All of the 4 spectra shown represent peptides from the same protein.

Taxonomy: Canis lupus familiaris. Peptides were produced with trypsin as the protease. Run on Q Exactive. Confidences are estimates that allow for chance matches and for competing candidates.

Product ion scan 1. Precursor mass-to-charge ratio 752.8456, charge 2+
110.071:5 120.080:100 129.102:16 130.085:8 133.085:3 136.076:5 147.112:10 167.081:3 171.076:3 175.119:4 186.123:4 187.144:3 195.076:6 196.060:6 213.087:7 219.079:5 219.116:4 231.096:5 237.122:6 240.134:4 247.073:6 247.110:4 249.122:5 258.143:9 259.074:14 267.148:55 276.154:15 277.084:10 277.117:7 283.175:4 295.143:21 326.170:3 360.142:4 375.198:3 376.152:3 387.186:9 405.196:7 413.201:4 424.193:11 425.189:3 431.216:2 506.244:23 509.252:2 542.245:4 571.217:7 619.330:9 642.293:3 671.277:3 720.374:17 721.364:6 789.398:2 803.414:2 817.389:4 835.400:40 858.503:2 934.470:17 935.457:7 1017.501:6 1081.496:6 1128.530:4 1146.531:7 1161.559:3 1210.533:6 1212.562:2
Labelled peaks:
120.080  imm F
129.102  y1-H2O
130.085  y1-NH3
147.112  y1
213.087  int TE-H2O
219.116  int M(ox)V-CO
231.096  int TE
247.110  int M(ox)V
249.122  int FE-CO
258.143  y2-H2O
259.074  int EM(ox)-H2O
267.148  a2
276.154  y2
277.084  int EM(ox)
277.117  int FE
295.143  b2
376.152  int EM(ox)V
387.186  y3-H2O
405.196  y3
506.244  y4
571.217  b4
619.330  y5
720.374  y6
817.389  y7-H2O
835.400  y7
934.470  y8
1017.501  y9-CH4SO
1081.496  y9
1210.533  y10
Top candidate: FFEM(ox)VN(deam)TITEEK (0.99)

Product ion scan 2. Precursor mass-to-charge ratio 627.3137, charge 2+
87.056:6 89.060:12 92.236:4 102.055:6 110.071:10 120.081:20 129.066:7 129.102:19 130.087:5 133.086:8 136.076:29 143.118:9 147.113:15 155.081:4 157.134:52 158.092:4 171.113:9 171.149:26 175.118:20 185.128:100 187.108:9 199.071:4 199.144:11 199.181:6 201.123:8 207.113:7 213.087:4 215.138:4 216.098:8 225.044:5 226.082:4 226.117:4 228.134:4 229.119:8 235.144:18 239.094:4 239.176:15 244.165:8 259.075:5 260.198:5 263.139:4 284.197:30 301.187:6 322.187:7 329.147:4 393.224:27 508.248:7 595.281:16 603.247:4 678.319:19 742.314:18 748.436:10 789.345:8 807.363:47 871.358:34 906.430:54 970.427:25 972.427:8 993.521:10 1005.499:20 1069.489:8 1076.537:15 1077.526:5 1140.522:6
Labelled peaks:
102.055  imm E
120.081  imm F
143.118  int AV-CO
157.134  a2
158.092  y1-NH3
171.113  int AV
171.149  int VV-CO
175.118  y1
185.128  b2
199.144  int VV
201.123  int VE-CO
229.119  int VE
284.197  b3
322.187  y2
393.224  y3
508.248  y4
595.281  y5
678.319  y6-CH4SO
742.314  y6
807.363  y7-CH4SO
871.358  y7
906.430  y8-CH4SO
970.427  y8
1005.499  y9-CH4SO
1069.489  y9
1076.537  y10-CH4SO
1140.522  y10
Top candidate: IAVVEM(ox)SDAFR (0.99)

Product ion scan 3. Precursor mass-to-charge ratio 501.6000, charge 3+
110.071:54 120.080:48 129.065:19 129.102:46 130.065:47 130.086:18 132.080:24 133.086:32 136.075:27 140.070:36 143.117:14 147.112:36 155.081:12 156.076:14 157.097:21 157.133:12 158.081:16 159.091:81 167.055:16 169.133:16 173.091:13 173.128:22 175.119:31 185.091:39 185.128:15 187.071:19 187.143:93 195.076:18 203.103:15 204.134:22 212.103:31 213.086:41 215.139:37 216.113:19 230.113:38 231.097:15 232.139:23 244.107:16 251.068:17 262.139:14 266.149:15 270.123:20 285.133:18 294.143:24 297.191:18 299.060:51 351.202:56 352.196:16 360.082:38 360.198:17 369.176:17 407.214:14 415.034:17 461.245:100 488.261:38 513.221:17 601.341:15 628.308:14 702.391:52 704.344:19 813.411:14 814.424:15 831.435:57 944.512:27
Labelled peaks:
110.071  imm H
120.080  imm F
129.102  y1-H2O
130.086  y1-NH3
147.112  y1
203.103  a2
204.134  y2
212.103  int GAT-H2O
213.086  b2-H2O
230.113  int GAT
231.097  b2
351.202  y3
352.196  int TLH
369.176  b4-H2O
407.214  y7-H2O^2
488.261  y4
601.341  y5
702.391  y6
831.435  y7
944.512  y8
Top candidate: ETVGATLETLHFGK (0.99)

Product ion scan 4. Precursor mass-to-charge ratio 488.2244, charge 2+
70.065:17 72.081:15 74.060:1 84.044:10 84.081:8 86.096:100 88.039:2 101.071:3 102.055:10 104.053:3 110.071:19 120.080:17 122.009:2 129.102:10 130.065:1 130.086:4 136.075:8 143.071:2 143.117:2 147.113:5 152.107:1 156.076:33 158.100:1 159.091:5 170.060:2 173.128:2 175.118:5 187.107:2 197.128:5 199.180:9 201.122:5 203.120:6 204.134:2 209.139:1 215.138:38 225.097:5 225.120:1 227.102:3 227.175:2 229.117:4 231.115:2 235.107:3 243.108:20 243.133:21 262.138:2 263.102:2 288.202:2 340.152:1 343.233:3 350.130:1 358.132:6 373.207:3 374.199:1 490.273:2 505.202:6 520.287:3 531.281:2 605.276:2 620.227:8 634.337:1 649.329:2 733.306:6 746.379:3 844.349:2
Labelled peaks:
84.044  imm E-H2O
86.096  imm L/I
88.039  imm D
102.055  imm E
110.071  imm H
120.080  imm F
156.076  y1
201.122  int LD-CO
215.138  a2
225.097  y2-H2O
225.120  b2-H2O
229.117  int LD
235.107  int DF-CO
243.108  y2
243.133  b2
263.102  int DF
350.130  int FDS
358.132  y3
505.202  y4
620.227  y5
733.306  y6
844.349  y7-H2O
Top candidate: LELDFDSH (0.99)

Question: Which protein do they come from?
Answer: mitogen-activated protein kinase kinase kinase (MAP3K5, A0A8C0M897).

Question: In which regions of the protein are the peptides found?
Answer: ETVGATLETLHFGK (113-126), IAVVEMSDAFR (143-153), FFEMVNTITEEK (638-649), LELDFDSH (1107-1114).

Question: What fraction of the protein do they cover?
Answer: 3% of the protein: 45 of 1383 residues.